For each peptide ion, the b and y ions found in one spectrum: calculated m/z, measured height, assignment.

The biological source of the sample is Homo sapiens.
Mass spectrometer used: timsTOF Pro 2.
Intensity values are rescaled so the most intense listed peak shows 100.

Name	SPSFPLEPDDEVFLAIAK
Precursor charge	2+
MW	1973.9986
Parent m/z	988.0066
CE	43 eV
331.234; 38 y3+
662.424; 100 y6+
1214.521; 70 b11+
1217.641; 38 y11+
1459.768; 23 y13+
1556.821; 13 y14+
$$$$

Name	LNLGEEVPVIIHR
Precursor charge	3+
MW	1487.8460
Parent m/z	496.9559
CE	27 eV
228.134; 6 b2+
312.178; 4 y2+
341.218; 5 b3+
367.737; 22 y6++
398.240; 5 b4+
417.271; 6 y7++
425.262; 17 y3+
527.282; 8 b5+
538.346; 29 y4+
546.314; 6 y9++
574.825; 5 y10++
631.367; 14 y11++
637.414; 10 y5+
656.325; 20 b6+
688.388; 12 y12++
734.467; 100 y6+
755.393; 2 b7+
833.536; 15 y7+
951.515; 5 b9+
962.578; 3 y8+
1148.642; 5 y10+
$$$$

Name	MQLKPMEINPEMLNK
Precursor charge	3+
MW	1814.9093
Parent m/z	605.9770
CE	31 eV
251.146; 1 b4++
253.144; 1 y4++
260.106; 18 b2+
261.156; 8 y2+
299.673; 1 b5++
365.193; 2 b6++
366.191; 27 y6++
373.190; 12 b3+
374.240; 8 y3+
423.213; 6 y7++
429.714; 10 b7++
479.755; 2 y8++
486.256; 5 b8++
501.285; 4 b4+
505.280; 20 y4+
543.278; 9 b9++
544.276; 4 y9++
591.804; 1 b10++
598.338; 3 b5+
609.797; 2 y10++
634.323; 14 y5+
656.325; 3 b11++
658.323; 14 y11++
721.846; 1 b12++
722.370; 10 y12++
729.379; 8 b6+
731.376; 100 y6+
778.388; 1 b13++
778.912; 13 y13++
835.409; 1 b14++
842.942; 13 y14++
845.419; 41 y7+
858.421; 65 b7+
958.503; 7 y8+
971.505; 25 b8+
1085.548; 14 b9+
1087.545; 6 y9+
1182.601; 1 b10+
1218.586; 3 y10+
1311.644; 1 b11+
1315.638; 8 y11+
1442.684; 1 b12+
1443.733; 1 y12+
1556.818; 1 y13+
$$$$

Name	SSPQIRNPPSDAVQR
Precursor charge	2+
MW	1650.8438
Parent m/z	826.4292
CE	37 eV
473.283; 100 y4+
669.368; 87 b6+
772.395; 18 y7+
869.448; 63 y8+
1179.575; 95 b11+
1477.739; 34 b14+
$$$$

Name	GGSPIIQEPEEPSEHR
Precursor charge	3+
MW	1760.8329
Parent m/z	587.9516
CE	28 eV
313.156; 100 y5++
412.219; 47 b5+
619.276; 75 y10++
625.305; 52 y5+
675.818; 69 y11++
732.360; 72 y12++
754.348; 34 y6+
780.886; 80 y13++
883.390; 47 y7+
980.443; 60 y8+
1137.542; 35 b11+
$$$$

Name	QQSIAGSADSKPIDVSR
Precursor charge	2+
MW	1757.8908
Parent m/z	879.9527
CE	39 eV
361.219; 72 y3+
476.246; 57 y4+
528.278; 81 b5+
686.383; 100 y6+
814.478; 72 y7+
858.395; 30 b9+
901.510; 60 y8+
1016.537; 40 y9+
1073.522; 27 b11+
1087.574; 40 y10+
1174.606; 43 y11+
1231.628; 34 y12+
1302.665; 10 y13+
1398.686; 47 b14+
1415.749; 42 y14+
1502.781; 41 y15+
$$$$

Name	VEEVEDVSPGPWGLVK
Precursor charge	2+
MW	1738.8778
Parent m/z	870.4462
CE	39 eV
229.118; 22 b2+
246.181; 15 y2+
358.161; 53 b3+
416.287; 18 y4+
457.229; 30 b4+
586.272; 30 b5+
699.419; 17 y6+
701.299; 54 b6+
756.440; 14 y7+
800.367; 43 b7+
853.493; 100 y8+
887.399; 43 b8+
940.525; 83 y9+
984.452; 3 b9+
1039.594; 31 y10+
1041.474; 18 b10+
1138.526; 19 b11+
1154.620; 23 y11+
1283.663; 25 y12+
1382.731; 9 y13+
1511.774; 12 y14+
1593.780; 11 b15+
$$$$

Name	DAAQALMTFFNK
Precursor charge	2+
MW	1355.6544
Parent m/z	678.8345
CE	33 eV
258.108; 68 b3+
386.167; 44 b4+
408.224; 100 y3+
457.204; 54 b5+
555.293; 42 y4+
570.288; 77 b6+
656.340; 68 y5+
787.381; 100 y6+
802.376; 65 b8+
900.465; 98 y7+
971.502; 55 y8+
1099.560; 44 y9+
1170.598; 12 y10+
$$$$

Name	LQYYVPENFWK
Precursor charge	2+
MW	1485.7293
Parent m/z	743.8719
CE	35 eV
242.150; 55 b2+
405.213; 39 b3+
480.261; 20 y3+
568.277; 21 b4+
594.303; 18 y4+
667.345; 26 b5+
723.346; 15 y5+
820.399; 100 y6+
919.467; 32 y7+
1082.531; 21 y8+
1154.552; 24 b9+
1245.594; 25 y9+
$$$$

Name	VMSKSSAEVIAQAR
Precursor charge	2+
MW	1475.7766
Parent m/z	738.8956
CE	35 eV
374.215; 36 y3+
445.252; 78 y4+
446.243; 56 b4+
533.275; 69 b5+
558.336; 41 y5+
620.307; 49 b6+
657.404; 40 y6+
691.344; 20 b7+
786.447; 59 y7+
820.387; 31 b8+
857.484; 22 y8+
919.455; 42 b9+
944.516; 69 y9+
1031.548; 51 y10+
1032.539; 100 b10+
1103.577; 36 b11+
1159.643; 45 y11+
1246.675; 49 y12+
$$$$